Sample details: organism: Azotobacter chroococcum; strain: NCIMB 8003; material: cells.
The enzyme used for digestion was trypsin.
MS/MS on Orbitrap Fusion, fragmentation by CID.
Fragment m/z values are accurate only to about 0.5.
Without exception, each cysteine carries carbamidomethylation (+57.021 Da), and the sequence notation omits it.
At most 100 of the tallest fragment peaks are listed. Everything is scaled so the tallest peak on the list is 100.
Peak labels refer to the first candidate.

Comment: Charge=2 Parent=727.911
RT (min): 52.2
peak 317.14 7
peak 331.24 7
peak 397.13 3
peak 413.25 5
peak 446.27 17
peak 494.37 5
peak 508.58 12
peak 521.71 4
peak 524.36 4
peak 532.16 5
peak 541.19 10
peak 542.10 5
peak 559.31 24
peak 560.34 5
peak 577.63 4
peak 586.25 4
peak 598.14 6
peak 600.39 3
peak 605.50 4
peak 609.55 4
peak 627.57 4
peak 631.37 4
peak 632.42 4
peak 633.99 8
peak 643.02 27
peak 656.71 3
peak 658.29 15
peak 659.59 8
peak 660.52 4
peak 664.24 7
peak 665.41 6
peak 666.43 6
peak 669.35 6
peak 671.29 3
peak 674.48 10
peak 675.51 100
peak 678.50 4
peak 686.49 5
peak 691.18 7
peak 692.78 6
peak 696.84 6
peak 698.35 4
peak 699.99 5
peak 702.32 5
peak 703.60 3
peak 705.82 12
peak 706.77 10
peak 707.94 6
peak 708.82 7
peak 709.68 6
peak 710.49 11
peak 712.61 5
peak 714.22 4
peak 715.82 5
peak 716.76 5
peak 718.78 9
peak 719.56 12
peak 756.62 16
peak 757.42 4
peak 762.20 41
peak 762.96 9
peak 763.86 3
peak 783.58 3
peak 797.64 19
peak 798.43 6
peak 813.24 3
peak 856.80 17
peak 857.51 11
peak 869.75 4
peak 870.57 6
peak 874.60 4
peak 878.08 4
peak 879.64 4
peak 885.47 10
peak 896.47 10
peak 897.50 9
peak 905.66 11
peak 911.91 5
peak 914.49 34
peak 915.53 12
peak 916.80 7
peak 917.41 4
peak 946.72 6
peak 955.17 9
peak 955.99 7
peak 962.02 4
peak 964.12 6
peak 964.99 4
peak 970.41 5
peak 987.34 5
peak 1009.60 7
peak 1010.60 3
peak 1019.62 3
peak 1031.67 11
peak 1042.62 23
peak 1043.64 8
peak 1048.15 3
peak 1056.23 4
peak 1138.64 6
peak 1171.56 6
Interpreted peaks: y3 +AAR = 317.14 | y4 +E = 446.27 | y5 +L = 559.31 | y6 +V = 658.29 | y8 +QA = 857.51 | y9 +G = 914.49 | y10 +Q = 1042.62 | y11 +E = 1171.56 | y12++ +L = 643.02 | b4 = 413.25 | b5 +Q = 541.19 | b9 = 896.47 | b10 +L = 1009.60 | b11 +E = 1138.64 | y12-H2O++ = 633.99 | p-H2O++ = 718.78 | b5 isotope = 542.10 | y5 isotope = 560.34 | y9 isotope = 915.53 | b10 isotope = 1010.60 | y10 isotope = 1043.64
Peptide call: VALEQGQAVLEAAR (very strong, 99%)
Modifications: none
Molecular formula: C62H107N19O21
Theoretical neutral mass: 1453.7889 Da
Share of listed intensity explained: 29%
Cleavages seen: 9 of 13
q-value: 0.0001
Observed mass: 1453.807 Da
Order taken from the database: V1-A2, Q7-A8, A12-R14